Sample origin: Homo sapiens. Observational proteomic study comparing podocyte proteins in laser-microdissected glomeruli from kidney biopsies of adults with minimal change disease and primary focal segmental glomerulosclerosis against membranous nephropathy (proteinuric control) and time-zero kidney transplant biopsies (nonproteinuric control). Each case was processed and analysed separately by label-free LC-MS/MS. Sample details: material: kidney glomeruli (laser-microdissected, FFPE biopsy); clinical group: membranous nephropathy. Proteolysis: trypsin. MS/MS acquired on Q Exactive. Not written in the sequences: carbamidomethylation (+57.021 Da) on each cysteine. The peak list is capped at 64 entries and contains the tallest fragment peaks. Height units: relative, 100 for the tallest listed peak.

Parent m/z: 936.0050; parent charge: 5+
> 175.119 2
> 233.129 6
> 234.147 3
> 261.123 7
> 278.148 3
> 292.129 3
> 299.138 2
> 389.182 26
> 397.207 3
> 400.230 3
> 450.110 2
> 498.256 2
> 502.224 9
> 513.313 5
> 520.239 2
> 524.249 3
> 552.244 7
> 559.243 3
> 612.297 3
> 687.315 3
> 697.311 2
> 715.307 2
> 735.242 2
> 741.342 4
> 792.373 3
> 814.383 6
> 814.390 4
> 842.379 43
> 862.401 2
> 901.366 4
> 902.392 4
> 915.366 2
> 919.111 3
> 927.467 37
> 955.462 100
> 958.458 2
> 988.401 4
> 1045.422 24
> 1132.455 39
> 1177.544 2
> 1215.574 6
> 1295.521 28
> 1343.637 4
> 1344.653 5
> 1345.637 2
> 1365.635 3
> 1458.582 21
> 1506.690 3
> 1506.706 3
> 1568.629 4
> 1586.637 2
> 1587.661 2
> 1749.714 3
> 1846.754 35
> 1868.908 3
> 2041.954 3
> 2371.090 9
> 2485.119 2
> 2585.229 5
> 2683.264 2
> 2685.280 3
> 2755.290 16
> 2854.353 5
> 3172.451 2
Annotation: 175.119 -> y1; 400.230 -> y3; 450.110 -> b3; 513.313 -> y4; 520.239 -> y8++; 735.242 -> b6; 862.401 -> y21+++; 919.111 -> y23+++; 1177.544 -> y19-NH3++; 1295.521 -> b22++; 2371.090 -> y19; 2755.290 -> y23; 2854.353 -> y24; 3172.451 -> y27
Interpretation: CECVEGYQFSDEGTCVAVVDQRPINYCETGLHNCDIPQR
Conf.: 0.90
Theoretical neutral mass: 4674.9931 Da
Precursor mass error: -1.0 ppm
Cleavages seen: 12 of 38
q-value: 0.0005
Protein match: Nidogen-1 (NID1, P14543)
Residues: 736-774
Protein's organism: Homo sapiens
Precursor neutral mass: 4674.989 Da
Order taken from the database: C1-C3, V4-G6, Y7-E12, G13-C15, A17-V18, V19-D20, Q21-R22, P23-L31, H32-D35, P37-Q38